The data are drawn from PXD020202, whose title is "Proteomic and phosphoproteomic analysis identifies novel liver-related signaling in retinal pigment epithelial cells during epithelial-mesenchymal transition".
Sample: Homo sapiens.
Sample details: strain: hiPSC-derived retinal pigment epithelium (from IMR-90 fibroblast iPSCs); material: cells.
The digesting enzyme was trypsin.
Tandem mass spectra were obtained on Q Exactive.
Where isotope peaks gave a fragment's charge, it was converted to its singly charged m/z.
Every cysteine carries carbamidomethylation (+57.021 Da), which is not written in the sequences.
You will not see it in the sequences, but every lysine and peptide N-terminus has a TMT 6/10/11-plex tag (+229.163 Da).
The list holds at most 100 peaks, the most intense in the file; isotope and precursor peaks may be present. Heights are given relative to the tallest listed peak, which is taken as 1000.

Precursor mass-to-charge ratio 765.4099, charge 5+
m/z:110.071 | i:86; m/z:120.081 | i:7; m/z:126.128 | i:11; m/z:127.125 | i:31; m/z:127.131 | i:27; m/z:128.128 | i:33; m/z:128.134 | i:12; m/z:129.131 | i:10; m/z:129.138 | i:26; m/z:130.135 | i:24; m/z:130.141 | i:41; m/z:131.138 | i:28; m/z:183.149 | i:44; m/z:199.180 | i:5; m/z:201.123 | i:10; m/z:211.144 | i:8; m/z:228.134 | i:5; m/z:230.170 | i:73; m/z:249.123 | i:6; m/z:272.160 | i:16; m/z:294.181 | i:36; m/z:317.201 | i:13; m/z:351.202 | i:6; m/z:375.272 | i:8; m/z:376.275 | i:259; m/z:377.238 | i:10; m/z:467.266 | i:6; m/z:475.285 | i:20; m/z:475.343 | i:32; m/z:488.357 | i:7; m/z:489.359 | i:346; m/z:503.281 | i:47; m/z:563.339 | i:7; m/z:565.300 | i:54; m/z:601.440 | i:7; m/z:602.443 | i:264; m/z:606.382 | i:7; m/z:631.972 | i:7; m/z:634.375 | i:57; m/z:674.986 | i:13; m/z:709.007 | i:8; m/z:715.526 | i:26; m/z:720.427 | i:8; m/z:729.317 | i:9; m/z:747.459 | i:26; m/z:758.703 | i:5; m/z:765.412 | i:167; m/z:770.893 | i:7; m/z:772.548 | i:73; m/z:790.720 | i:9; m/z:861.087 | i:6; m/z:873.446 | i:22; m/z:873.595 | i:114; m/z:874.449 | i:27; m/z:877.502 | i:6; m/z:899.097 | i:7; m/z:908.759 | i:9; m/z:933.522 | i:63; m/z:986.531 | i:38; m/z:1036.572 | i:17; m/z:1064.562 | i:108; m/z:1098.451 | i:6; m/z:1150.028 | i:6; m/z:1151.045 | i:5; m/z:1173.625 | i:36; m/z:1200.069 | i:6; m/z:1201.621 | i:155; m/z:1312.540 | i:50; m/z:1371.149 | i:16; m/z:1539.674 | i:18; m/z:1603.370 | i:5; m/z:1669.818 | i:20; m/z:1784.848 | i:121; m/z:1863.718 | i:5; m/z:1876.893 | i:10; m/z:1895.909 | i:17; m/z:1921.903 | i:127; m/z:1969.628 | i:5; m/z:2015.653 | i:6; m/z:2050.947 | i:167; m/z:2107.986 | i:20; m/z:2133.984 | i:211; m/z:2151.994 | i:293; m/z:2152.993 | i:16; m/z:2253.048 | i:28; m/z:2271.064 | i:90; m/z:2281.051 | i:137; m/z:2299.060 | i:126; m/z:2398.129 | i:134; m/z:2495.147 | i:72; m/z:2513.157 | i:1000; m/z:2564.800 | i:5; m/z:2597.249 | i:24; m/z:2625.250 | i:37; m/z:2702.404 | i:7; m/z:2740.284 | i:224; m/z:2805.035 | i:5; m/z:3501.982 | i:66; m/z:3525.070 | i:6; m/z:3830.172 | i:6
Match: FVSAIEGMHPNQEDHETFVDINPLTGIILK (0.99)
Elemental formula: C167[13C]8H274N40[15N]2O51S | Precursor mass error: +1.7 ppm | Matched intensity: 86% | Bond coverage: 23 of 29 | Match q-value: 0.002 | Order taken from the database: V2-S3, E6-G7, P10-Q12, I21-N22, P23-L24
Labelled peaks: 376.275 = y1, 489.359 = y2, 602.443 = y3, 715.526 = y4, 772.548 = y5, 873.595 = y6, 377.238 = b1, 563.339 = b3, 634.375 = b4, 747.459 = b5, 933.522 = b7, 1064.562 = b8, 1201.621 = b9, 770.893 = b12^2+, 1669.818 = b13, 1784.848 = b14, 1921.903 = b15, 2050.947 = b16, 2151.994 = b17, 2299.060 = b18, 1150.028 = b18^2+, 2398.129 = b19, 2513.157 = b20, 2740.284 = b22, 2133.984 = b17-H2O, 2281.051 = b18-H2O, 2495.147 = b20-H2O, 606.382 = a4, 1036.572 = a8, 1173.625 = a9, 2271.064 = a18, 765.412 = precursor^5+, 183.149 = internal PL-CO, 211.144 = internal PL, 228.134 = internal IN, 249.123 = internal TF, 272.160 = internal SAI, 110.071 = immonium H, 120.081 = immonium F, 230.170 = cleaved tag, 126.128 = tag reporter, 127.125 = tag reporter, 127.131 = tag reporter, 128.128 = tag reporter, 128.134 = tag reporter, 129.131 = tag reporter, 129.138 = tag reporter, 130.135 = tag reporter, 130.141 = tag reporter, 131.138 = tag reporter, 2152.993 = b17 iso1